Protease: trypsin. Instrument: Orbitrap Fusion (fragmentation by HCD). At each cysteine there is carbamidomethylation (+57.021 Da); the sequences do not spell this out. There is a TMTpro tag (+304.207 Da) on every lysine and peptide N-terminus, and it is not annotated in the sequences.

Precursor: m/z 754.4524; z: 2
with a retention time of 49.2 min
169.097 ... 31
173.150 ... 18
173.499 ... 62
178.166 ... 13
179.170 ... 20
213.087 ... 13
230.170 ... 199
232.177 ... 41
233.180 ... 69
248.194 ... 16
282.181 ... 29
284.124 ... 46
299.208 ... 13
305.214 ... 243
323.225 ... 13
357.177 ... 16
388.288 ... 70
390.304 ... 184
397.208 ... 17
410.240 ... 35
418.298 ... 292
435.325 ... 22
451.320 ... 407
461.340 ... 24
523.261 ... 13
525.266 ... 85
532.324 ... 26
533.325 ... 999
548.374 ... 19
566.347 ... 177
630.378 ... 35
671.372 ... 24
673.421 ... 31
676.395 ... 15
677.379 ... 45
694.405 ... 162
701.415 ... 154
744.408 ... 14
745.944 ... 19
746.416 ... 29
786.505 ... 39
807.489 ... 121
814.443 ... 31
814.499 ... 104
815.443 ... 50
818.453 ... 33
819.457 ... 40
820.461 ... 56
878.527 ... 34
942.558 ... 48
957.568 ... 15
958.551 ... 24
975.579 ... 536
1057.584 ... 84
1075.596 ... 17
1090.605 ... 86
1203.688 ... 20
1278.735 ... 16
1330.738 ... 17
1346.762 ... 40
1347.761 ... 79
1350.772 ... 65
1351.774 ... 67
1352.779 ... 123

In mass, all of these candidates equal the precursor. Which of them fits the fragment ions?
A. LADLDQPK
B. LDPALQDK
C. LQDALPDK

Selected: B, LDPALQDK.

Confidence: 99%
Peak labels: internal PA 169.097, internal DP 213.087, internal PAL 282.181, internal DPA 284.124, cleaved tag 305.214, internal LQD 357.177, a1 390.304, internal DPAL 397.208, internal PALQ 410.240, b1 418.298, y1 451.320, internal PALQD 525.266, b2 533.325, y2 566.347, b3 630.378, a4 673.421, y3-H2O 676.395, y3-NH3 677.379, y3 694.405, b4 701.415, prec-NH3^2+ 745.944, a5 786.505, y4 807.489, b5 814.499, y5 878.527, b6 942.558, y6-H2O 957.568, y6-NH3 958.551, y6 975.579, b7 1057.584, y7 1090.605